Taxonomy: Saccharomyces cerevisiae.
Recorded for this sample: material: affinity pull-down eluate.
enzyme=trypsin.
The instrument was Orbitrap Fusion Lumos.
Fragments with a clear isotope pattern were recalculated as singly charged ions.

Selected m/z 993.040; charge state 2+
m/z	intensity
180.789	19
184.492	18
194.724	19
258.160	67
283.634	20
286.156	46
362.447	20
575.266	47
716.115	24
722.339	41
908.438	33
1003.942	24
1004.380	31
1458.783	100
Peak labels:
1458.783  y13
258.160  a2
575.266  y5
286.156  b2
722.339  y6
908.438  y8
Putative peptide: WVIQPLNLISVFPDDTK
Conf.: 90%
PTMs: none
Formula: C94H145N21O26
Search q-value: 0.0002
Neutral mass: 1984.065 Da
Order not fixed by the main ion series: W1-V2, I3-Q4, P5-I9, S10-V11, P13-K17